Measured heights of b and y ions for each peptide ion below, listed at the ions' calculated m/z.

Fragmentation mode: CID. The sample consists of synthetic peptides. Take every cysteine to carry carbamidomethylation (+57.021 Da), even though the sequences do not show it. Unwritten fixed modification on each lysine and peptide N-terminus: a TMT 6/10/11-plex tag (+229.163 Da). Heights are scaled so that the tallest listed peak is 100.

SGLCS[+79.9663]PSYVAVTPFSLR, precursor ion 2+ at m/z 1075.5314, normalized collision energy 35
317.202 -> 2 <b1>;
374.224 -> 5 <b2>;
375.235 -> 2 <y3>;
487.308 -> 14 <b3>;
522.303 -> 1 <y4>;
619.356 -> 29 <y5>;
620.340 -> 11 <y11 2+>;
647.338 -> 13 <b4>;
720.404 -> 37 <y6>;
814.337 -> 4 <b5>;
819.472 -> 10 <y7>;
890.509 -> 27 <y8>;
911.390 -> 2 <b6>;
917.434 -> 2 <y16 2+>;
989.578 -> 20 <y9>;
998.422 -> 5 <b7>;
1152.641 -> 10 <y10>;
1161.485 -> 7 <b8>;
1239.673 -> 2 <y11>;
1260.553 -> 12 <b9>;
1331.590 -> 6 <b10>;
1336.726 -> 100 <y12>;
1430.659 -> 19 <b11>;
1503.724 -> 5 <y13>;
1663.755 -> 1 <y14>;
1775.828 -> 1 <b14>;
1776.839 -> 2 <y15>;
1975.944 -> 2 <b16>

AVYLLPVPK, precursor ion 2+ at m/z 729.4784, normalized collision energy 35
301.207 -> 9 <b1>;
376.276 -> 10 <y1>;
400.276 -> 13 <b2>;
473.328 -> 93 <y2>;
563.339 -> 23 <b3>;
572.397 -> 3 <y3>;
669.450 -> 98 <y4>;
676.423 -> 57 <b4>;
782.534 -> 20 <y5>;
789.507 -> 100 <b5>;
886.560 -> 3 <b6>;
895.618 -> 13 <y6>;
985.628 -> 29 <b7>;
1058.681 -> 14 <y7>;
1082.681 -> 2 <b8>;
1157.750 -> 5 <y8>

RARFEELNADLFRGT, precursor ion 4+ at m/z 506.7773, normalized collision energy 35
333.188 -> 5 <y3>;
457.308 -> 1 <b2>;
477.923 -> 100 <b10 3+>;
480.257 -> 38 <y4>;
509.785 -> 2 <b6 2+>;
515.618 -> 19 <b11 3+>;
564.640 -> 1 <b12 3+>;
566.327 -> 5 <b7 2+>;
568.291 -> 2 <y10 2+>;
593.341 -> 24 <y5>;
616.674 -> 3 <b13 3+>;
623.349 -> 16 <b8 2+>;
635.681 -> 2 <b14 3+>;
658.867 -> 7 <b9 2+>;
708.367 -> 31 <y6>;
716.381 -> 27 <b10 2+>;
772.923 -> 4 <b11 2+>;
779.405 -> 5 <y7>

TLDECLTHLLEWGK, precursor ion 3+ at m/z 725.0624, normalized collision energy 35
376.276 -> 8 <y1>;
433.297 -> 35 <y2>;
487.797 -> 2 <y6 2+>;
556.327 -> 9 <y7 2+>;
559.329 -> 10 <b3>;
600.300 -> 59 <b8 2+>;
606.851 -> 3 <y8 2+>;
619.377 -> 58 <y3>;
656.842 -> 80 <b9 2+>;
663.393 -> 1 <y9 2+>;
688.371 -> 6 <b4>;
713.384 -> 36 <b10 2+>;
743.408 -> 3 <y10 2+>;
748.419 -> 41 <y4>;
777.905 -> 100 <b11 2+>;
807.929 -> 8 <y11 2+>;
848.402 -> 10 <b5>;
861.503 -> 50 <y5>;
870.945 -> 21 <b12 2+>;
899.456 -> 11 <b13 2+>;
961.486 -> 8 <b6>;
974.587 -> 16 <y6>;
1062.534 -> 18 <b7>;
1111.646 -> 2 <y7>;
1199.593 -> 2 <b8>

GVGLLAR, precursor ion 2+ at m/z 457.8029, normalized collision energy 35
175.119 -> 37 <y1>;
246.156 -> 2 <y2>;
287.192 -> 8 <b1>;
359.240 -> 5 <y3>;
386.260 -> 11 <b2>;
443.282 -> 11 <b3>;
472.324 -> 2 <y4>;
529.346 -> 22 <y5>;
556.366 -> 72 <b4>;
628.414 -> 9 <y6>;
669.450 -> 100 <b5>;
740.487 -> 72 <b6>

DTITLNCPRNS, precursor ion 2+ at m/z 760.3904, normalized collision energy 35
345.197 -> 61 <b1>;
446.245 -> 41 <b2>;
473.247 -> 33 <y4>;
537.772 -> 2 <y9 2+>;
559.329 -> 56 <b3>;
588.296 -> 3 <y10 2+>;
633.277 -> 23 <y5>;
650.848 -> 100 <b9 2+>;
660.377 -> 52 <b4>;
707.869 -> 100 <b10 2+>;
747.320 -> 33 <y6>;
773.461 -> 30 <b5>;
860.404 -> 38 <y7>;
887.504 -> 57 <b6>;
961.452 -> 95 <y8>;
1047.534 -> 62 <b7>;
1074.536 -> 36 <y9>;
1144.587 -> 2 <b8>;
1175.584 -> 86 <y10>;
1300.688 -> 2 <b9>

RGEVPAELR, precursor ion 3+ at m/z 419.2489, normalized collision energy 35
175.119 -> 5 <y1>;
286.671 -> 19 <b3 2+>;
288.203 -> 61 <y2>;
293.171 -> 8 <y5 2+>;
336.206 -> 7 <b4 2+>;
384.732 -> 8 <b5 2+>;
407.227 -> 2 <y7 2+>;
484.772 -> 100 <b7 2+>;
488.283 -> 3 <y4>;
541.314 -> 8 <b8 2+>;
572.335 -> 2 <b3>;
585.336 -> 14 <y5>;
671.404 -> 3 <b4>;
684.404 -> 3 <y6>;
968.536 -> 1 <b7>